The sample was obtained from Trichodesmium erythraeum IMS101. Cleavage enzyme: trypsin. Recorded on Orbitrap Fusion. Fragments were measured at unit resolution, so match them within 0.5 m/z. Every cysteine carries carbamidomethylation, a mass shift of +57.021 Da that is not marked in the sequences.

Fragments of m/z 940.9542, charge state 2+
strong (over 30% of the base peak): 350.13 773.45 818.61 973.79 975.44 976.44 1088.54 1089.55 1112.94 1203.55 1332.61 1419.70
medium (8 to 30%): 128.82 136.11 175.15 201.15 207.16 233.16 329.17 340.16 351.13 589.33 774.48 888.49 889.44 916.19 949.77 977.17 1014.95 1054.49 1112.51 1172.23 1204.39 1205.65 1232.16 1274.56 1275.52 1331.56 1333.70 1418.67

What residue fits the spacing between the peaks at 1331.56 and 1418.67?
Observed difference: 87.11. Matching residue: serine (S). Residue mass: 87.03.

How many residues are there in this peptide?
A total of 18 residues.

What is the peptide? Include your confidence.
YADLSGADLSDANLSNVR
How sure: 0.99

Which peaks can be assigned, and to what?
y1	175.15
y7	773.45
y8	888.49
y9	975.44
y10	1088.54
y11	1203.55
y12	1274.56
y13	1331.56
y14	1418.67
b3	350.13
b6-H2O	589.33
b13-H2O	1275.52
a2	207.16
b3 isotope	351.13
y7 isotope	774.48
y11 isotope	1204.39

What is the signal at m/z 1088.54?
The annotation at m/z 1088.54 is y10, which stands for the last 10 residues (LSDANLSNVR), charge 1+.